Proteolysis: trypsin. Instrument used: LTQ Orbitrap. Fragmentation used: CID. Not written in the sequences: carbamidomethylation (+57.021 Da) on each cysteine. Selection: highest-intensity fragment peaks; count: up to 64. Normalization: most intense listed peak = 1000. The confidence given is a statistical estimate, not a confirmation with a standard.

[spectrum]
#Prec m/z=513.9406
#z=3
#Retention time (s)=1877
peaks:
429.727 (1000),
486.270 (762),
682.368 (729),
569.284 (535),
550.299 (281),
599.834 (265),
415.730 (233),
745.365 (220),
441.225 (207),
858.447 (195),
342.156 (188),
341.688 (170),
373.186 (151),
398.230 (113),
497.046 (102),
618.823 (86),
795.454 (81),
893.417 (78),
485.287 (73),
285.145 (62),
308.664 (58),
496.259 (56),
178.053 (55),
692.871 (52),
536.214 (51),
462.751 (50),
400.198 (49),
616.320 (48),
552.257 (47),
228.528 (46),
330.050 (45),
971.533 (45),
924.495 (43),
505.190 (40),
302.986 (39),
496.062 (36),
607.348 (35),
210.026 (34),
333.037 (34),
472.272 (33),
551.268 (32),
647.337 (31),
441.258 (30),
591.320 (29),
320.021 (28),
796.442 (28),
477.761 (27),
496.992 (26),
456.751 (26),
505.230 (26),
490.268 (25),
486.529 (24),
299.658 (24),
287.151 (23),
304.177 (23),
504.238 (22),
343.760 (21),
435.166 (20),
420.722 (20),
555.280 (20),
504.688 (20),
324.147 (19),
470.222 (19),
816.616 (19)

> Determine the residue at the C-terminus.
Histidine (H).

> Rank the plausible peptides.
FRPSQEIIQVWH
Confidence in the match: 0.99
Close rivals: n/a

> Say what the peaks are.
342.156 = y2; 441.225 = y3; 569.284 = y4; 285.145 = y4 2+; 682.368 = y5; 341.688 = y5 2+; 795.454 = y6; 398.230 = y6 2+; 924.495 = y7; 462.751 = y7 2+; 618.823 = y10 2+; 304.177 = b2; 616.320 = b5; 308.664 = b5 2+; 745.365 = b6; 373.186 = b6 2+; 858.447 = b7; 429.727 = b7 2+; 971.533 = b8; 486.270 = b8 2+; 550.299 = b9 2+; 599.834 = b10 2+; 692.871 = b11 2+; 324.147 = y2-H2O; 552.257 = y4-NH3; 287.151 = b2-NH3; 299.658 = b5-H2O 2+; 420.722 = b7-H2O 2+; 477.761 = b8-NH3 2+; 591.320 = b10-NH3 2+; 555.280 = int(PSQEI)

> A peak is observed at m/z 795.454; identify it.
The m/z 795.454 peak is y6, meaning the last 6 residues (IIQVWH), charge 1+.

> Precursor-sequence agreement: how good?
Taking 513.9404 as the calculated m/z, the error equals +0.4 ppm.

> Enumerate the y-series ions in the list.
y2, y3, y4, y5, y6, y7 and y10.